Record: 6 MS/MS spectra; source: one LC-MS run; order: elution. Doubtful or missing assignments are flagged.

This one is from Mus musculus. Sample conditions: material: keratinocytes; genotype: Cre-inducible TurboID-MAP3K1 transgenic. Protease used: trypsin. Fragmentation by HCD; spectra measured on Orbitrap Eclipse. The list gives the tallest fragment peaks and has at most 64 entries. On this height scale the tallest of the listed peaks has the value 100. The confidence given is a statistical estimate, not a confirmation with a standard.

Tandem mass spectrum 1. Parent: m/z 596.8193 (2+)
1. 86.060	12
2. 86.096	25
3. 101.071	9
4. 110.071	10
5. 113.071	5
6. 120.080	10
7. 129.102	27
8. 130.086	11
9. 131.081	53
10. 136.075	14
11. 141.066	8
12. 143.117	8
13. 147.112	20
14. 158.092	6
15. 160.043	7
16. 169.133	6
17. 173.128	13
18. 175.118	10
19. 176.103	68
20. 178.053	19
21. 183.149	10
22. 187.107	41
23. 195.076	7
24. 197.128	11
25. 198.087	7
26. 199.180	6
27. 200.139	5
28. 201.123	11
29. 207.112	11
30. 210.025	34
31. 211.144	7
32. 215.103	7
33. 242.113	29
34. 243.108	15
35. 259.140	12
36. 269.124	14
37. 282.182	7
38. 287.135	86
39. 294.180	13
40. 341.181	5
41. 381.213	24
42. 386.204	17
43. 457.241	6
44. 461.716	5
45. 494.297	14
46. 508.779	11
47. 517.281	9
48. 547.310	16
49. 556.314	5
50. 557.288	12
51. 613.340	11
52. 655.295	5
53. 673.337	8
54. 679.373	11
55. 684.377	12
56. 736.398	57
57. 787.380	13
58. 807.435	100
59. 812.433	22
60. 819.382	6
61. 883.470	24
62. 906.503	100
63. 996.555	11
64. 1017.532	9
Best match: (cam)-TQVAGGQLSFK
Assignment confidence: favoured, 75%
Peak annotations:
immonium L/I	86.096
immonium Q	101.071
immonium F	120.080
y1-18	129.102
y1-17	130.086
a1	131.081
y1	147.112
LS-28 internal	173.128
LS internal	201.123
GGQ internal	243.108
a2	259.140
b2-18	269.124
b2	287.135
y2	294.180
y3	381.213
b3	386.204
b4	457.241
y4	494.297
y10-18^2	508.779
y6	679.373
y7	736.398
y8	807.435
b8	812.433
y9	906.503
y10-17	1017.532

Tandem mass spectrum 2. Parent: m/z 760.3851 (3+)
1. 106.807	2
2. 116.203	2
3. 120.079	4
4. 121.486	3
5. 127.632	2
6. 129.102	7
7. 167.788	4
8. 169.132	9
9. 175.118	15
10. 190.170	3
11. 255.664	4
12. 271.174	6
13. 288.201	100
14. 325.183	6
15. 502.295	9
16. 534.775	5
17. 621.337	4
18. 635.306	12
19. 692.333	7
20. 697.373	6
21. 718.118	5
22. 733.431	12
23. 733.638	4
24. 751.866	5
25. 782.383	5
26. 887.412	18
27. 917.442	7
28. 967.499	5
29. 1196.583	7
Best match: SREDLSAQPVQTK(cam)FPAYER
Assignment confidence: outside chance, 30%
Alternatives: SREDLSAQPVQTKFPAYE(cam)R - outside chance, 5%
Peak annotations (first sequence):
immonium F	120.079
y1	175.118
QPV internal	325.183
y8^2	534.775
y5	635.306
y6	782.383
b8	887.412
y7	967.499
y9	1196.583

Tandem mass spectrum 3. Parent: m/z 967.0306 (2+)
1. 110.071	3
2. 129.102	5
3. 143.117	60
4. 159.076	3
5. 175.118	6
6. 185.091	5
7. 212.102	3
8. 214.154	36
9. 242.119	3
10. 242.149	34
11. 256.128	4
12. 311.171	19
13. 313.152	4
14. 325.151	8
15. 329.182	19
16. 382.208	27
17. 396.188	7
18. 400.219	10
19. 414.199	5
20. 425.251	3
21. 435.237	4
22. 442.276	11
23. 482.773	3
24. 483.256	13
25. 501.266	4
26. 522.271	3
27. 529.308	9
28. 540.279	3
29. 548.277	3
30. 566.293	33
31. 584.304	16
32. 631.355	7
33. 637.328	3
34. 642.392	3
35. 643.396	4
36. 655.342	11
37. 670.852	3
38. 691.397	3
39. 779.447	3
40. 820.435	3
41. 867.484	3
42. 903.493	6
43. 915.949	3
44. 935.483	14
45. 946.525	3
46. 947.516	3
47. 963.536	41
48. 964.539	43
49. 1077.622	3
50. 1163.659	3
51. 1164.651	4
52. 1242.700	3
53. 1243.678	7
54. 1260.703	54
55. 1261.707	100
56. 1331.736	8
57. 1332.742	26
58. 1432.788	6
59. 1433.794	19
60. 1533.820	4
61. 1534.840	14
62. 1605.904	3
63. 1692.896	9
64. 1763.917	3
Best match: (cam)-IASATTAPSIPSHLSPGLR
Assignment confidence: favoured, 75%
Peak annotations:
immonium H	110.071
a1	143.117
AS internal	159.076
y1	175.118
PS internal	185.091
a2	214.154
b2	242.149
APS internal	256.128
b3-18	311.171
b3	329.182
b4-18	382.208
b4	400.219
y4-17	425.251
IPSH internal	435.237
y4	442.276
b5-18	483.256
b5	501.266
y5	529.308
b6-18	584.304
b13-18^2	637.328
y6	642.392
b7-18	655.342
y7	779.447
y9	963.536
y9+i	964.539
y11	1163.659
y12-18	1242.700
y12-17	1243.678
y12	1260.703
y13	1331.736
y14	1432.788

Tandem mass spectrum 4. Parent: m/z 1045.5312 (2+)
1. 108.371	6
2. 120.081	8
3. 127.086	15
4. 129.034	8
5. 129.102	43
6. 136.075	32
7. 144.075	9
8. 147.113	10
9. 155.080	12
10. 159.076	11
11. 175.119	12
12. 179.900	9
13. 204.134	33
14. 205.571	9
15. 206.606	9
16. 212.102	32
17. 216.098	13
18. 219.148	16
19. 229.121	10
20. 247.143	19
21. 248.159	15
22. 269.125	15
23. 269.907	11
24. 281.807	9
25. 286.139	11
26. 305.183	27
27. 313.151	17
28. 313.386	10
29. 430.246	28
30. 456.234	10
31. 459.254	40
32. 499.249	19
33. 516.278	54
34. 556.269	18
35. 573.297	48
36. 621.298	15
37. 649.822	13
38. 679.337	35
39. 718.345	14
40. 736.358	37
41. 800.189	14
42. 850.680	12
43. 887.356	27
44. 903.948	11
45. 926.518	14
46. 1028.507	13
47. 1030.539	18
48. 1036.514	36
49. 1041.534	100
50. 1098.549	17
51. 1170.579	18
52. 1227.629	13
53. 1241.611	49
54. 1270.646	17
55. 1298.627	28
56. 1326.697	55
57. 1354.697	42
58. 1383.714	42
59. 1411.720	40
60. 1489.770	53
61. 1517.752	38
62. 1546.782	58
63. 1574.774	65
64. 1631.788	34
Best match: not identified

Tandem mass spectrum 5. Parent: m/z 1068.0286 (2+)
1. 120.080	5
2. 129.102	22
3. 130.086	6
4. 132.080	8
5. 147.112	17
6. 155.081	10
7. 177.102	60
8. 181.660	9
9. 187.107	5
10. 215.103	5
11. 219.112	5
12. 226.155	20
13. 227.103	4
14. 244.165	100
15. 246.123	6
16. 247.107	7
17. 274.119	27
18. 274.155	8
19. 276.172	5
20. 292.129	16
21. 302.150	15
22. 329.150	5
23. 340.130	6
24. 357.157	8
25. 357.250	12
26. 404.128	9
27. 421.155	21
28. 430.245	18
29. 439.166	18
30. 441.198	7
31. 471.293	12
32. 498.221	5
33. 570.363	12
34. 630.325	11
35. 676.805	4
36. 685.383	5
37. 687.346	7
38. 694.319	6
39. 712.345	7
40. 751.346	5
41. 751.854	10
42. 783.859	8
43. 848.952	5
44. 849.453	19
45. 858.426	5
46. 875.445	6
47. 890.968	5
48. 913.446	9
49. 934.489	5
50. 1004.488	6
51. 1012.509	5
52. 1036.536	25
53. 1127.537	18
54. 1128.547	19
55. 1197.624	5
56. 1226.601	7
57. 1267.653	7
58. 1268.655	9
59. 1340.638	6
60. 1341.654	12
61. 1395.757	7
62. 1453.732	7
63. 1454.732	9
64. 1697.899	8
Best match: (cam)-FSM(ox)PGFKAEGPEVDVNLPK
Assignment confidence: favoured, 70%
Peak annotations:
immonium F	120.080
y1-18	129.102
y1-17	130.086
y1	147.112
PG internal	155.081
a1	177.102
VD-28 internal	187.107
VD internal	215.103
y2-18	226.155
PE internal	227.103
y2	244.165
b2-18	274.119
FK internal	276.172
b2	292.129
PGF internal	302.150
y3	357.250
b3-18	421.155
PGFK internal	430.245
b3	439.166
PEVD internal	441.198
y4	471.293
y5	570.363
PGFKAE internal	630.325
y6	685.383
y16^2	848.952
b8-64	875.445
b9-64	1004.488
y12	1267.653
y12+i	1268.655
y13	1395.757

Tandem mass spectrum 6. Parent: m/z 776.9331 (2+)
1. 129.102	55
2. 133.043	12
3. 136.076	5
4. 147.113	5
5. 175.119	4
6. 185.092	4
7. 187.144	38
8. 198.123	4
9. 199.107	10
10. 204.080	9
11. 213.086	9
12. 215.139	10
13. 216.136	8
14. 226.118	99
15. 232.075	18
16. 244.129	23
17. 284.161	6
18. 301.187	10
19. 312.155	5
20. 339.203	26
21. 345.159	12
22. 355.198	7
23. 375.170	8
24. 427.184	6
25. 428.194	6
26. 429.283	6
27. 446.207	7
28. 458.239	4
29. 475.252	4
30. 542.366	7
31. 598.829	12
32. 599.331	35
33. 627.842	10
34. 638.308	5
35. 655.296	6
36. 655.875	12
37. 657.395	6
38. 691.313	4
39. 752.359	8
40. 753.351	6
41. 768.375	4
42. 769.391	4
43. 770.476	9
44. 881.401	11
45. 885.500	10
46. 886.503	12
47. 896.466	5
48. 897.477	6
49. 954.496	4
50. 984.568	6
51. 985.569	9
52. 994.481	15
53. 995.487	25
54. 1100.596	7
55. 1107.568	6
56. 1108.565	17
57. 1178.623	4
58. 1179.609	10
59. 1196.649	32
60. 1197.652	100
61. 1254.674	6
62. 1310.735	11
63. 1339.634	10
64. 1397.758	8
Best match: (cam)-VSLPDVDLDLKGPK
Assignment confidence: favoured, 65%
Peak annotations:
a1	129.102
y1	147.113
a2	216.136
b2-18	226.118
b2	244.129
y3-17	284.161
y3	301.187
PDV internal	312.155
b3-18	339.203
PDVD internal	427.184
y4	429.283
y5	542.366
y11^2	598.829
PDVDLD internal	655.296
y6	657.395
y7	770.476
y8	885.500
b8	896.466
y9	984.568
y11	1196.649